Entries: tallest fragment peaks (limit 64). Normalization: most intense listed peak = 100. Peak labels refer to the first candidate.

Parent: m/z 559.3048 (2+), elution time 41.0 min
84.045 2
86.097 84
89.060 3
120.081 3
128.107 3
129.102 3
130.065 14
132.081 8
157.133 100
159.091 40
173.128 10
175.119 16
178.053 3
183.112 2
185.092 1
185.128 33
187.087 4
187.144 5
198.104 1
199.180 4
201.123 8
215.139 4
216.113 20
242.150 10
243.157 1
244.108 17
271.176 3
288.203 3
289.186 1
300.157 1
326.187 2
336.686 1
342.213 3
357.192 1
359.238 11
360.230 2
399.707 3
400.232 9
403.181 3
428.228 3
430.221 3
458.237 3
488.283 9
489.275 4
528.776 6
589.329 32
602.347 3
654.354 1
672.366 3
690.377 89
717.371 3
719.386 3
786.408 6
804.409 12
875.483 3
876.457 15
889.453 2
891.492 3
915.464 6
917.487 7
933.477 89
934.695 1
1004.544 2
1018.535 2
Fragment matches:
imm E-H2O 84.045
imm L/I 86.097
a2 157.133
imm W 159.091
y1 175.119
b2 185.128
internal-GW-CO 216.113
b3 242.150
internal-GW 244.108
y2-NH3 271.176
y2 288.203
y6-H2O++ 336.686
y3-NH3 342.213
internal-LGW 357.192
y3 359.238
a4 400.232
internal-TTEA 403.181
b4 428.228
y7-NH3++ 430.221
y8-H2O++ 458.237
y4 488.283
y5 589.329
y6-H2O 672.366
y6 690.377
y7 876.457
y8-H2O 915.464
y8 933.477
Likeliest peptide: ALGWTTEAIR 0.99
Mods: none; Error: +2.0 ppm; Share of listed intensity explained: 80%; Bond coverage: 8 of 9; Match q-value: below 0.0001; Protein: DNA-directed RNA polymerase subunit beta (rpoB, Q9L637)

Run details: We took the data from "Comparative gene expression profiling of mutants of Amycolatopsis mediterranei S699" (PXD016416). Sample source (organism): Amycolatopsis mediterranei S699. Experimental condition: material: cells. Enzyme: trypsin. The data come from Q Exactive.